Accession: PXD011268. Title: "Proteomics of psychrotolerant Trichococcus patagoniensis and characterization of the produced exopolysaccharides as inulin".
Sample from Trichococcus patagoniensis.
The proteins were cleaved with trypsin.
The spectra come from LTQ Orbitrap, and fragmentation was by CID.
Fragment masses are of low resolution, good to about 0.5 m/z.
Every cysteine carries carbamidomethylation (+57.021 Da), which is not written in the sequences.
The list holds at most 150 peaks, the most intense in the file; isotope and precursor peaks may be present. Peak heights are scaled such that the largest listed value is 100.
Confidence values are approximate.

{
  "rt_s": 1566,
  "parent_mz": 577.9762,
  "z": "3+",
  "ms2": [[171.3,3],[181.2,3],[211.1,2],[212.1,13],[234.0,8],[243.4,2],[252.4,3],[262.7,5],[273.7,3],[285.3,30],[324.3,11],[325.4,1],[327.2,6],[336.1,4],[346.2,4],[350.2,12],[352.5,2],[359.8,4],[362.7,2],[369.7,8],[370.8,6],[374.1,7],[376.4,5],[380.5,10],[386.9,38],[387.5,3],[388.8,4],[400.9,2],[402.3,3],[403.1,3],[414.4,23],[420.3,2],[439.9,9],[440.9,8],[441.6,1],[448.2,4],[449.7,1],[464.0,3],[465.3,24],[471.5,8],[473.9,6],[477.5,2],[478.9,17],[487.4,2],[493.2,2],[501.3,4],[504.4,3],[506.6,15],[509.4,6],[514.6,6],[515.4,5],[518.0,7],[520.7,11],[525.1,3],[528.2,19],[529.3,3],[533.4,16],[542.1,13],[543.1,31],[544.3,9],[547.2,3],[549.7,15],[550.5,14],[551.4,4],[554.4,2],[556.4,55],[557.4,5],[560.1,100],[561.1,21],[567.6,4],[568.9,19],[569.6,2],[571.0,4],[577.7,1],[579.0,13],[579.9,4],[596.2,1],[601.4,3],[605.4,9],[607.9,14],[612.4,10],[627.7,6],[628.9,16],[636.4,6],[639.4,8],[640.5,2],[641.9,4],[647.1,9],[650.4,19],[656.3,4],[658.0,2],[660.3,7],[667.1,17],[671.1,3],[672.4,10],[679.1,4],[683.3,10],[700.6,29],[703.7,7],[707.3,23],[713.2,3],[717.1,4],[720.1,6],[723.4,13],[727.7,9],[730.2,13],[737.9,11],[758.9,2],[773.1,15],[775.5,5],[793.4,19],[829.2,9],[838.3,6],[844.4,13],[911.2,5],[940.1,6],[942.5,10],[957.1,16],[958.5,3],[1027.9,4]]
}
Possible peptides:
  M(+15.99)EKAALLALQNGSDVR 99%
Formula: C72H126N22O25S; Calculated monoisotopic mass: 1730.8985 Da; Mass error: +4.8 ppm; Matched intensity: 13%; Bonds covered: 6 of 15; Protein match: Phosphomannomutase (C8U37_10129, A0A2T5IQT0); Residues: 2-17; Protein's organism: Trichococcus patagoniensis; Neutral mass: 1730.907 Da
Ions assigned: 386.9 is b7^2+ or b3-H2O, 543.1 is b10^2+, 628.9 is y12^2+ or b12^2+, 647.1 is y6, 660.3 is b6, 672.4 is b13^2+, 730.2 is b14^2+, 773.1 is b7, 844.4 is b8